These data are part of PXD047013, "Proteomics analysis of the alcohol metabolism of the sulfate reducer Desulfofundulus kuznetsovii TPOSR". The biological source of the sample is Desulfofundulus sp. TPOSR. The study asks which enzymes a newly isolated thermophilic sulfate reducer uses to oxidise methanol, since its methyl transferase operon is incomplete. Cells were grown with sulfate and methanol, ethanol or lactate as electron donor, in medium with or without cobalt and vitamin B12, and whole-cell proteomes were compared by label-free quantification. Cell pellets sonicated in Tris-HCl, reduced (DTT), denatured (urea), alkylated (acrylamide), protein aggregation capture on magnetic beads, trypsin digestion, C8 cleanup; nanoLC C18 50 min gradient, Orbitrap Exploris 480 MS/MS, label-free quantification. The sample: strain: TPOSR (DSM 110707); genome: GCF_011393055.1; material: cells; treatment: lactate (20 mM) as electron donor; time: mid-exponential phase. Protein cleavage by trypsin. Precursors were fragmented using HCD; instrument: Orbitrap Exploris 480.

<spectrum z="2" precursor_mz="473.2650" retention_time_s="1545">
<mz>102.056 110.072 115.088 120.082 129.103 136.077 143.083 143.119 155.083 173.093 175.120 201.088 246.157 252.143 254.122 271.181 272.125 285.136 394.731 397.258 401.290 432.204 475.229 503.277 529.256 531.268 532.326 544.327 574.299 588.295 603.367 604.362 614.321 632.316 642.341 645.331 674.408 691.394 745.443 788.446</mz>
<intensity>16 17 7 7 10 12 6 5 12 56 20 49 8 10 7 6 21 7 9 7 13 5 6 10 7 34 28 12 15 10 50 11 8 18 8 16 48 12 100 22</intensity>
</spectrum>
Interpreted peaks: {"immonium E": 102.056, "int(AA-CO)": 115.088, "int(AA)": 143.083, "a2": 173.093, "y1": 175.120, "b2": 201.088, "y2-NH3": 271.181, "b3": 272.125, "y3": 401.290, "y4": 532.326, "y5": 603.367, "y6": 674.408, "y7": 745.443}
Proposed peptides:
  AEAAAMLLR | 0.99
Modified residues: none | Elemental formula: C40H72N12O12S | Calculated mass: 944.5113 Da | Explained intensity: 58% | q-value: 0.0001 | Measured neutral mass: 944.515 Da